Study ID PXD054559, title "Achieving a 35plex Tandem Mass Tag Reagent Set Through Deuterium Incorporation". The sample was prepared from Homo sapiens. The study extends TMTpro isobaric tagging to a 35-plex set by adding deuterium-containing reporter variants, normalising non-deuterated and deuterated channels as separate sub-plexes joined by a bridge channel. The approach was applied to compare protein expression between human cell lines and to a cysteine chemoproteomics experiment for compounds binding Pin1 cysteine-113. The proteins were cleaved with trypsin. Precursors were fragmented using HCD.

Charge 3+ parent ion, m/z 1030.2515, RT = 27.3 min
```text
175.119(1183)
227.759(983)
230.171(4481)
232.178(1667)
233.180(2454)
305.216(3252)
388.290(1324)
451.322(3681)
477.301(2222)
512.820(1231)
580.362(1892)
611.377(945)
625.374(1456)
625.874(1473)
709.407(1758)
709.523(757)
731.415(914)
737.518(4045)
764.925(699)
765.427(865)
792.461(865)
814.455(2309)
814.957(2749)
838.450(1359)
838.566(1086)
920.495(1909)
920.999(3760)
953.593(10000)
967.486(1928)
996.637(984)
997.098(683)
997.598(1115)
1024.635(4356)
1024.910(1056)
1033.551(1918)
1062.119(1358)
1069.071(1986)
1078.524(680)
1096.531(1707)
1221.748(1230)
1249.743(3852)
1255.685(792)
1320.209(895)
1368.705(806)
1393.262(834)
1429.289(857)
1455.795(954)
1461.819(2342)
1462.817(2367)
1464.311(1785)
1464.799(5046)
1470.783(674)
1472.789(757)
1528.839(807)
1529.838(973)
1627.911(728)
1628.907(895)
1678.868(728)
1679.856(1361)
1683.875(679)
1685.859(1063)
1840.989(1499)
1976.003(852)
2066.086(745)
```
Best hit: (+304.21)-K(+304.21)TDAPQPDVK(+304.21)EEEEEK(+304.21)
Estimated confidence: good
Modifications: a TMTpro tag on the N-terminus, a TMTpro tag on K1, a TMTpro tag on K10 and a TMTpro tag on K16; Mass error: +7.9 ppm; Matched intensity: 64%; Bonds covered: 13 of 15; Taxon: Homo sapiens; Observed mass: 3087.733 Da
Interpreted peaks:
953.59	b3
1024.64	b4
737.52	b1
1249.74	b6
921.00	y10++ isotope
451.32	y1
305.22	cleaved tag
814.96	y8++ isotope
1462.82	b8 isotope
1461.82	b8
814.46	y8++
477.30	b3++
967.49	y5
920.50	y10++
580.36	y2
709.41	y3
1096.53	y6
625.87	b6++ isotope
625.37	b6++
838.45	y4
512.82	b4++
1221.75	a6
997.60	b10++ isotope
838.57	b2
996.64	a4
1529.84	y7 isotope
731.42	b8++
1628.91	y8 isotope
765.43	y7++ isotope
1528.84	y7
709.52	a1
1627.91	y8
764.93	y7++
997.10	b10++
1078.52	y6-H2O